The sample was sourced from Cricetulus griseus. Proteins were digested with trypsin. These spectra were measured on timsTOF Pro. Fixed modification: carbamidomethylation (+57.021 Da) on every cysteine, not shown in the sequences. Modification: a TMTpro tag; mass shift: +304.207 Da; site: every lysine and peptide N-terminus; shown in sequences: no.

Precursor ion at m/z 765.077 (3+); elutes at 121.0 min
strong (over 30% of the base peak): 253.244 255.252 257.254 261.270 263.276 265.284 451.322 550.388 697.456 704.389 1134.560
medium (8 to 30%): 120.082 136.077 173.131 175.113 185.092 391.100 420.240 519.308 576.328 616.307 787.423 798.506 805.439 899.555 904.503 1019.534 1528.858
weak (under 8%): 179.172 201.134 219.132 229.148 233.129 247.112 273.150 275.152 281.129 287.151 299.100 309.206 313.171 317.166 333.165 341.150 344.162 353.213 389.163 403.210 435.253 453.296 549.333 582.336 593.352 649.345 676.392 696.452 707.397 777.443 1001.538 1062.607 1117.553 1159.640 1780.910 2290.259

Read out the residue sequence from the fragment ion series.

Neutral mass 2292.209 Da (precursor m/z 765.077, 3+).

y ladder, starting at 19.018 for water plus a proton, read from the C-terminus:
y1 451.322: +432.304 = K(+304.21)
y2 550.388: +99.066 = V
y3 697.456: +147.068 = F
y4 798.506: +101.050 = T
y5 899.555: +101.049 = T
y6 1062.607: +163.052 = Y
How far from the last y ion to MH+? 1230.61 = a gap (residues unknown)

The b ladder begins at 1.007 (a proton) and is read from the N-terminus:
b1 420.240: +419.233 = D with the terminal +304.21
b2 519.308: +99.068 = V
b3 576.328: +57.020 = G
b4 704.389: +128.061 = Q
b5 805.439: +101.050 = T
b6 904.503: +99.064 = V
b7 1019.534: +115.031 = D
b8 1134.560: +115.026 = D

b 1134.560 plus y 1062.607 differs from the neutral mass plus two protons by 97.06 = P

We match the spectrum to DVGQTVDDPYTTFVK, calculated mass 2292.213 Da.

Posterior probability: 99%
Fragment annotation: 120.082 [immonium F], 136.077 [immonium Y], 420.240 [b1], 451.322 [y1], 519.308 [b2], 550.388 [y2], 576.328 [b3], 676.392 [a4], 697.456 [y3], 704.389 [b4], 777.443 [a5], 787.423 [b5-H2O], 798.506 [y4], 805.439 [b5], 899.555 [y5], 904.503 [b6], 1019.534 [b7], 1062.607 [y6], 1134.560 [b8]